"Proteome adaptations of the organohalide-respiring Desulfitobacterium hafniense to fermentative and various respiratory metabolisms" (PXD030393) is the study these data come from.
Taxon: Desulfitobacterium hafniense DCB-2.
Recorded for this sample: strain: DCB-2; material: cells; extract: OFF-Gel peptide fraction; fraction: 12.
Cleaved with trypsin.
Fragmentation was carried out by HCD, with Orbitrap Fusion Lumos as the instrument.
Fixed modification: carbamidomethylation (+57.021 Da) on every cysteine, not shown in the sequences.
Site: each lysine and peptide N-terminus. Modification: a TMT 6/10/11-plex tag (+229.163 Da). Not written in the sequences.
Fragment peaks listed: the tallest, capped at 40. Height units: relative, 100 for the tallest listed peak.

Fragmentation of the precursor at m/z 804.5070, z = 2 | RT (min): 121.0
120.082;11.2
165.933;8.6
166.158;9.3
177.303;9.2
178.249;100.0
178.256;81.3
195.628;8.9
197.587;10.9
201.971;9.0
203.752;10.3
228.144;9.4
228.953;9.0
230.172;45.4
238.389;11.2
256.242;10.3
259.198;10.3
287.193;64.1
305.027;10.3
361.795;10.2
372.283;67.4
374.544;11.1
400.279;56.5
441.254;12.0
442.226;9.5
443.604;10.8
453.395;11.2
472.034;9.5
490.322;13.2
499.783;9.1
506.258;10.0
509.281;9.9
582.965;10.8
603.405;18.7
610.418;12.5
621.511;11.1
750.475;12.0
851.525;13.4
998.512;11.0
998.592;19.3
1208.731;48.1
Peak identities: 490.322 (y2 +NK), 603.405 (y3 +I), 750.475 (y4 +F), 851.525 (y5 +T), 998.592 (y6 +F), 1208.731 (y8 +PI), 287.193 (b1 +G), 400.279 (b2 +I), 610.418 (b4 +PI), 259.198 (a1), 372.283 (a2), 509.281 (int. IFTF), 120.082 (F immonium), 230.172 (intact tag)
Rank 1: GIPIFTFINK
ID confidence: near certain, 99%
Mods: only the fixed ones; Calculated mass: 1606.9852 Da; Mass error: +8.8 ppm; Intensity explained: 49%; Cleavages seen: 7 of 9; Protein match: Peptide chain release factor 3 (prfC, B8G1M0); Location: 133-142